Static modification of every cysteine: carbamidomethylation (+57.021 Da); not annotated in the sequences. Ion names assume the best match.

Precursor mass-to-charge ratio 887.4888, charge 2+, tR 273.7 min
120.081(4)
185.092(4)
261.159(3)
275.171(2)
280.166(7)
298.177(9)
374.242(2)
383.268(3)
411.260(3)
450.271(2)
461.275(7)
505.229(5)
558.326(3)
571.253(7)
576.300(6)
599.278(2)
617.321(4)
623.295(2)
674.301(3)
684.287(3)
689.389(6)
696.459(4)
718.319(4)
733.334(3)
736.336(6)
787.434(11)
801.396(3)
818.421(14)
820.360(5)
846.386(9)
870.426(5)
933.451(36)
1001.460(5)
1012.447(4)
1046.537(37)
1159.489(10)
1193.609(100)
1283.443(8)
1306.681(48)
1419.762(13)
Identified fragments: 120.081 -> imm F, 185.092 -> internal PS, 261.159 -> internal IF, 275.171 -> y3, 280.166 -> internal PSI-18, 298.177 -> internal PSI, 374.242 -> y4, 411.260 -> internal PSII, 450.271 -> b5-18, 461.275 -> y5, 505.229 -> internal FIDE, 558.326 -> internal PSIIF, 576.300 -> y6, 689.389 -> y7, 801.396 -> y8-17, 818.421 -> y8, 933.451 -> y9, 1046.537 -> y10, 1193.609 -> y11, 1306.681 -> y12, 1419.762 -> y13
Peptide call: VAPSIIFIDEIDSVGAK - 99%
Elemental formula: C81H132N18O26
Monoisotopic mass: 1772.9560 Da
Share of listed intensity explained: 76%
Backbone bonds with an ion: 11 of 16
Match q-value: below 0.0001
Source protein: AFG3 ATPase family protein (BN1205_046720, B9QFU9)
Taxon: Toxoplasma gondii

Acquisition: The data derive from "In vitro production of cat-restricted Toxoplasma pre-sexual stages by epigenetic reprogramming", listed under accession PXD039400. The study's record names Homo sapiens and Toxoplasma gondii RH. The study tests whether the transcription factors AP2XII-1 and AP2XI-2 repress merozoite genes in Toxoplasma tachyzoites. Human fibroblasts were infected with an RH strain in which both factors carry auxin-inducible degrons. The cells were treated with indole-3-acetic acid for 24, 32 or 48 h or mock-treated, and whole-proteome changes were measured in three biological replicates per condition. The sample: strain: RH AP2XII-1 mAID / AP2XI-2 mAID; material: infected human foreskin fibroblast cells; genotype: AP2XII-1 and AP2XI-2 conditional double knockdown (auxin-inducible degron); treatment: indole-3-acetic acid (AP2 depletion); time: 48 h; medium: DMEM with 10% fetal bovine serum. The protease here was trypsin. Note that the instrument was Q Exactive HF.